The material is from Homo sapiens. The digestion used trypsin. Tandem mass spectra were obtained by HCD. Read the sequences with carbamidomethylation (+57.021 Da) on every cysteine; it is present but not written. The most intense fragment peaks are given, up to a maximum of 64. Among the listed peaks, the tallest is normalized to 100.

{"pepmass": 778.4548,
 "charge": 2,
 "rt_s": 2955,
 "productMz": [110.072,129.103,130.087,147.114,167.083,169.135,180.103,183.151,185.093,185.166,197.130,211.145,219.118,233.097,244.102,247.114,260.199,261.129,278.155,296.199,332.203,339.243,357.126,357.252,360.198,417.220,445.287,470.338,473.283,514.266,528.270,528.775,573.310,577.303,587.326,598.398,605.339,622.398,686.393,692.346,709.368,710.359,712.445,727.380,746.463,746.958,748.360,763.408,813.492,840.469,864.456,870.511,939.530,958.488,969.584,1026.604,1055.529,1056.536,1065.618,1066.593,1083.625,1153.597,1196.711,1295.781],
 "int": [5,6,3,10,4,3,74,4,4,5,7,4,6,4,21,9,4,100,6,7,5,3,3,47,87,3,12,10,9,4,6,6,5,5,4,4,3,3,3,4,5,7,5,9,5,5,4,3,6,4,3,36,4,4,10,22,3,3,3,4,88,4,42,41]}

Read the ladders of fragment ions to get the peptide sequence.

The precursor at m/z 778.4548 with charge 2+ has a neutral mass of 1554.895 Da.

y ladder, starting at 19.018 for water plus a proton, read from the C-terminus:
y1 147.114: +128.096 = K
y2 260.199: +113.085 = L/I
y3 357.252: +97.053 = P
y4 470.338: +113.086 = L/I
y5 598.398: +128.060 = Q
y6 712.445: +114.047 = N
y7 813.492: +101.047 = T
y8 870.511: +57.019 = G
y9 969.584: +99.073 = V
y10 1026.604: +57.020 = G
y11 1083.625: +57.021 = G
y12 1196.711: +113.086 = L/I
y13 1295.781: +99.070 = V
Delta mass, final y ion to intact peptide (MH+): 260.12 = a gap consistent with L/I + M(+15.99), or P + Y

b ladder (N-terminus first), start = proton (1.007):
b2 261.129: +260.122 = a gap consistent with L/I + M(+15.99), or P + Y
b3 360.198: +99.069 = V
b4 473.283: +113.085 = L/I
b ion 587.326: +114.043 = a mass that would fit N, or G + G
b ion 686.393: +99.067 = V

Reading, N- to C-terminus: <gap 260.122>VLGGVGTNQLPLK (unresolved stretches are given as masses). Each L may be isoleucine.

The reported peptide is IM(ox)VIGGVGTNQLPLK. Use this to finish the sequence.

260.122: IM(ox), 260.119 by calculation
The whole peptide comes to 1554.880 Da, against 1554.895 measured.

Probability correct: 0.99
Ion assignments: 129.103 = y1-H2O, 130.087 = y1-NH3, 147.114 = y1, 183.151 = LP-CO internal, 197.130 = b2-CH4SO, 211.145 = LP internal, 219.118 = M(ox)V-CO internal, 247.114 = M(ox)V internal, 260.199 = y2, 261.129 = b2, 296.199 = b3-CH4SO, 332.203 = a3, 339.243 = y3-H2O, 357.252 = y3, 360.198 = b3, 417.220 = M(ox)VIG internal, 445.287 = a4, 470.338 = y4, 473.283 = b4, 587.326 = b6, 598.398 = y5, 622.398 = b7-CH4SO, 686.393 = b7, 712.445 = y6, 813.492 = y7, 870.511 = y8, 969.584 = y9, 1026.604 = y10, 1065.618 = y11-H2O, 1066.593 = y11-NH3, 1083.625 = y11, 1196.711 = y12, 1295.781 = y13